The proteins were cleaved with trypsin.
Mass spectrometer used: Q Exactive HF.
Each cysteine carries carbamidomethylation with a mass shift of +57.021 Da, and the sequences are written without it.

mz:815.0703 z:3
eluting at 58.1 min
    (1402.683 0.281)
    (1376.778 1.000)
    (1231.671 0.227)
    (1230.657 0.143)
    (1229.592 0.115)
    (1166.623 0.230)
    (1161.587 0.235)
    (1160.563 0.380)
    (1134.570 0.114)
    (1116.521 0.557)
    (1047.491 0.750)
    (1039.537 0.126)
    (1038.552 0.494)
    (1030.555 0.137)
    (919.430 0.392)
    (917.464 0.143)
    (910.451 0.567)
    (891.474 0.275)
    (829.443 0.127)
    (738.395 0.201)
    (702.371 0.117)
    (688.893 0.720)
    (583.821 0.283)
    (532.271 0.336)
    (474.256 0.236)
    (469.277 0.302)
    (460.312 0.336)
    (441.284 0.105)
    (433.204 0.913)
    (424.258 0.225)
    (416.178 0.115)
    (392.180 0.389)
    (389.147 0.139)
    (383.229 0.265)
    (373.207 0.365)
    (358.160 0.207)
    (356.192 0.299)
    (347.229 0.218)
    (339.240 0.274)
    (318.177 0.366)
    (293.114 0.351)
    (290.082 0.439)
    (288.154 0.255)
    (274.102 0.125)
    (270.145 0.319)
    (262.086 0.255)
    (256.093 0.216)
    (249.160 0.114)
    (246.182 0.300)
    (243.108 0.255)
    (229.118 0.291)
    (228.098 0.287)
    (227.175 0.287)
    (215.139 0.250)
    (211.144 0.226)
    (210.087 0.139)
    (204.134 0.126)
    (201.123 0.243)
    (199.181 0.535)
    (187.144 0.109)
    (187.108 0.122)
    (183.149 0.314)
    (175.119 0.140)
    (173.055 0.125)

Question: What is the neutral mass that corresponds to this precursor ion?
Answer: In daltons, 2442.189, from (m/z − 1.00728) × 3.

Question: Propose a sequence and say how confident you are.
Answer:
  DGTCEVEYIPIKKGDYDITVK (prob. 0.99)

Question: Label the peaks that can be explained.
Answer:
246.182  y2
347.229  y3
460.312  y4
738.395  y6
910.451  y8
1038.552  y9
1166.623  y10
583.821  y10(2+)
1376.778  y12
688.893  y12(2+)
891.474  y15(2+)
173.055  b2
274.102  b3
256.093  b3-H2O
339.240  int. PIK
358.160  int. EVE
389.147  int. CEV
392.180  int. VEY